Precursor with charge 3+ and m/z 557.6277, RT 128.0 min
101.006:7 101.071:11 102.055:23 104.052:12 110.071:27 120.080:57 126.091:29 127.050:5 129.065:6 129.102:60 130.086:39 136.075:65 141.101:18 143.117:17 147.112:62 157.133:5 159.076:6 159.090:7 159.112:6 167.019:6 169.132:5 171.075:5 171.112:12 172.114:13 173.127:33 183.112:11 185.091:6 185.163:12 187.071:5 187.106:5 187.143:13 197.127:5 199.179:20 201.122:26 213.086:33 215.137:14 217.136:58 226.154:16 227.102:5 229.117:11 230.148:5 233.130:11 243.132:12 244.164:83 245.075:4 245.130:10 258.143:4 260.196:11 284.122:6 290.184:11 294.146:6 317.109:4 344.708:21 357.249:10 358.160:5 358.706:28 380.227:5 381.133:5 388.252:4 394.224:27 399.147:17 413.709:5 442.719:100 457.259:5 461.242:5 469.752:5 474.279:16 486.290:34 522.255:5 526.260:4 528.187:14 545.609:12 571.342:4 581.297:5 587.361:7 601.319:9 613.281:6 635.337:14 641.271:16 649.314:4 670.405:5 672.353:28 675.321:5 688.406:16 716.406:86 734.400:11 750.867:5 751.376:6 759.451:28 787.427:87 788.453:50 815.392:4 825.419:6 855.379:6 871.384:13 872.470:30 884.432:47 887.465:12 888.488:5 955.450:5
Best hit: (+42.01)-KFRLEAPDADELPK
Assignment confidence: 99%
PTMs: acetylation on the N-terminus; Molecular formula: C75H119N19O24; Theoretical neutral mass: 1669.8675 Da; Precursor error: -3.7 ppm; Explained intensity: 47%; Protein's organism: Homo sapiens; Neutral mass: 1669.861 Da
Labelled peaks: immonium E 102.06, immonium F 120.08, y1-H2O 129.10, y1-NH3 130.09, a1 143.12, y1 147.11, b1 171.11, y2-H2O 226.15, y2 244.16, APD internal 284.12, a2 290.18, y3 357.25, DEL internal 358.16, b5²⁺ 358.71, b6²⁺ 394.22, PDAD internal 399.15, y8²⁺ 442.72, b3 474.28, y4 486.29, PDADE internal 528.19, b4 587.36, y5 601.32, PDADEL internal 641.27, y6 672.35, a5 688.41, b5 716.41, y8 884.43

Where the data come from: In terms of species, the sample is from Homo sapiens. The sample: material: colorectal tissue, microdissected cells (FFPE); clinical group: adenoma. Proteolytic enzyme: trypsin. Precursors were fragmented using HCD.